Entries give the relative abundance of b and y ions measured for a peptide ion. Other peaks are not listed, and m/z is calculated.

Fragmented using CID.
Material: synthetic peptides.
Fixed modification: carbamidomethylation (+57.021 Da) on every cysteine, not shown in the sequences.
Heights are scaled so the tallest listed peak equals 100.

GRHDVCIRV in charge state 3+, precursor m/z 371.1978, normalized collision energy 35
• 176.098 Th, 5 (b3^2+)
• 214.130 Th, 3 (b2)
• 233.611 Th, 75 (b4^2+)
• 274.187 Th, 21 (y2)
• 283.146 Th, 52 (b5^2+)
• 323.689 Th, 13 (y5^2+)
• 351.189 Th, 17 (b3)
• 363.161 Th, 25 (b6^2+)
• 387.271 Th, 32 (y3)
• 449.732 Th, 3 (y7^2+)
• 466.216 Th, 56 (b4)
• 497.754 Th, 2 (b8^2+)
• 547.302 Th, 100 (y4)
• 565.284 Th, 11 (b5)
• 646.370 Th, 11 (y5)

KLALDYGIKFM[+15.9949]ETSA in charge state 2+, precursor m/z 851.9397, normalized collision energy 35
• 313.223 Th, 4 (b3)
• 426.307 Th, 15 (b4)
• 471.734 Th, 11 (y8^2+)
• 541.334 Th, 74 (b5)
• 554.213 Th, 7 (y5)
• 575.337 Th, 4 (b10^2+)
• 648.855 Th, 15 (b11^2+)
• 701.281 Th, 19 (y6)
• 704.398 Th, 37 (b6)
• 713.376 Th, 26 (b12^2+)
• 761.419 Th, 19 (b7)
• 763.900 Th, 44 (b13^2+)
• 787.892 Th, 7 (y14^2+)
• 807.416 Th, 41 (b14^2+)
• 829.376 Th, 74 (y7)
• 874.503 Th, 100 (b8)
• 942.460 Th, 11 (y8)
• 999.482 Th, 37 (y9)
• 1002.598 Th, 41 (b9)
• 1149.667 Th, 15 (b10)
• 1162.545 Th, 85 (y10)
• 1277.572 Th, 30 (y11)
• 1296.702 Th, 7 (b11)
• 1390.656 Th, 11 (y12)
• 1425.745 Th, 4 (b12)
• 1461.693 Th, 26 (y13)
• 1574.777 Th, 11 (y14)

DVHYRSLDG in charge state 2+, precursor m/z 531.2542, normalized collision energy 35
• 352.162 Th, 11 (b3)
• 379.683 Th, 2 (b6^2+)
• 424.206 Th, 100 (y7^2+)
• 436.225 Th, 13 (b7^2+)
• 473.741 Th, 20 (y8^2+)
• 493.738 Th, 24 (b8^2+)
• 515.225 Th, 2 (b4)
• 547.283 Th, 7 (y5)
• 671.326 Th, 3 (b5)
• 710.347 Th, 31 (y6)
• 758.358 Th, 1 (b6)
• 847.406 Th, 8 (y7)
• 871.442 Th, 3 (b7)

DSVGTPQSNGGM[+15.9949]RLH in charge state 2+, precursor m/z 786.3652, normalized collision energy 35
• 269.161 Th, 1 (y2)
• 359.156 Th, 3 (b4)
• 425.262 Th, 9 (y3)
• 460.204 Th, 10 (b5)
• 508.241 Th, 1 (y9^2+)
• 557.257 Th, 93 (b6)
• 572.297 Th, 1 (y4)
• 607.291 Th, 18 (y11^2+)
• 629.319 Th, 6 (y5)
• 635.802 Th, 51 (y12^2+)
• 652.288 Th, 1 (b13^2+)
• 685.315 Th, 32 (b7)
• 686.340 Th, 24 (y6)
• 708.830 Th, 7 (b14^2+)
• 728.852 Th, 81 (y14^2+)
• 800.383 Th, 9 (y7)
• 886.390 Th, 1 (b9)
• 887.415 Th, 28 (y8)
• 1015.474 Th, 6 (y9)
• 1112.527 Th, 100 (y10)
• 1213.574 Th, 4 (y11)
• 1270.596 Th, 7 (y12)
• 1303.570 Th, 4 (b13)
• 1416.654 Th, 29 (b14)

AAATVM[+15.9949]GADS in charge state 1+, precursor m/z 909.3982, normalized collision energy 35
• 414.235 Th, 2 (b5)
• 496.171 Th, 41 (y5)
• 561.270 Th, 17 (b6)
• 595.239 Th, 13 (y6)
• 618.292 Th, 12 (b7)
• 689.329 Th, 38 (b8)
• 696.287 Th, 20 (y7)
• 767.324 Th, 18 (y8)
• 804.356 Th, 100 (b9)
• 838.361 Th, 3 (y9)

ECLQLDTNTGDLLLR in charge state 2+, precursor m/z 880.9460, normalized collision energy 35
• 288.203 Th, 13 (y2)
• 290.081 Th, 3 (b2)
• 401.287 Th, 15 (y3)
• 403.165 Th, 6 (b3)
• 514.371 Th, 17 (y4)
• 531.223 Th, 7 (b4)
• 629.398 Th, 8 (y5)
• 644.307 Th, 17 (b5)
• 679.867 Th, 5 (y12^2+)
• 686.420 Th, 29 (y6)
• 736.409 Th, 10 (y13^2+)
• 759.334 Th, 9 (b6)
• 787.467 Th, 28 (y7)
• 816.425 Th, 3 (y14^2+)
• 860.382 Th, 9 (b7)
• 901.510 Th, 33 (y8)
• 974.425 Th, 6 (b8)
• 1002.558 Th, 42 (y9)
• 1075.472 Th, 7 (b9)
• 1117.585 Th, 100 (y10)
• 1132.494 Th, 2 (b10)
• 1230.669 Th, 64 (y11)
• 1247.521 Th, 5 (b11)
• 1358.727 Th, 18 (y12)
• 1360.605 Th, 6 (b12)
• 1471.812 Th, 9 (y13)
• 1473.689 Th, 10 (b13)
• 1586.773 Th, 6 (b14)